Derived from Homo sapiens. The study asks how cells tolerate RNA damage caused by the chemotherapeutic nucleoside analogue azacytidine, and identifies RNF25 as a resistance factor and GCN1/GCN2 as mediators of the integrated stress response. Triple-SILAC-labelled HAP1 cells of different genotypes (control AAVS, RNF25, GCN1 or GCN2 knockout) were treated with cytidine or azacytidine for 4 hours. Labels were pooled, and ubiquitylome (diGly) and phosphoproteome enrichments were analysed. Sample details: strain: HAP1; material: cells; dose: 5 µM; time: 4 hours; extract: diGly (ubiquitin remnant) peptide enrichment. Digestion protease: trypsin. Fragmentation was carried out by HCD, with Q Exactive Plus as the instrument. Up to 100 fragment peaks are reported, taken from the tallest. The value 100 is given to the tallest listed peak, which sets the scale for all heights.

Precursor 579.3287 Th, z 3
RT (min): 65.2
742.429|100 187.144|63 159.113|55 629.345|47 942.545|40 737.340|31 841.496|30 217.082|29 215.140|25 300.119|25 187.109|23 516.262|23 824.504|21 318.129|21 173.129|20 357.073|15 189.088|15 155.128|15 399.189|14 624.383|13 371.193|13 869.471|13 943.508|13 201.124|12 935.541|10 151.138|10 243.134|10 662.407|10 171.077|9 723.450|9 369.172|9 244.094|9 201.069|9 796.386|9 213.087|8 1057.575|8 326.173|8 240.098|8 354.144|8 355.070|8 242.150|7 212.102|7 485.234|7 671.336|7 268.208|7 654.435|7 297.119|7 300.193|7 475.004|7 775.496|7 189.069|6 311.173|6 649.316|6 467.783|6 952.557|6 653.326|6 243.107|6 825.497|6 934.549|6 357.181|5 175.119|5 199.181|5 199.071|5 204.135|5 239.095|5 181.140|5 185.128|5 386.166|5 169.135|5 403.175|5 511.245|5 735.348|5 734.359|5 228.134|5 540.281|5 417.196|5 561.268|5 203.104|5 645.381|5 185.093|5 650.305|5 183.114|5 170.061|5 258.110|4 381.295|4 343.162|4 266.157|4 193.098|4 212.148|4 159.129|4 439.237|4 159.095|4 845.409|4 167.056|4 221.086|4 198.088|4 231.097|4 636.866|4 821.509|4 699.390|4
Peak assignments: 155.128 (y1 +K[Label:13C(6)15N(2)]) | 268.208 (y2 +I) | 381.295 (y3 +L) | 624.383 (y5 +DQ) | 723.450 (y6 +V) | 824.504 (y7 +T) | 952.557 (y8 +Q) | 187.109 (b2 +SV) | 300.193 (b3 +I) | 671.336 (b7) | 934.549 (y8-H2O) | 935.541 (y8-NH3) | 467.783 (y8-H2O^2) | 645.381 (y12-H2O^2) | 653.326 (b7-H2O) | 159.113 (a2)
Top candidate: SVIEQGGIQTVDQLIK[Label:13C(6)15N(2)]
Assignment confidence: firm
Theoretical neutral mass: 1734.9607 Da | Explained intensity: 18% | Backbone bonds with an ion: 10 of 15 | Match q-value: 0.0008 | Stretches of unproven order: S1-V2, E4-G7, D12-Q13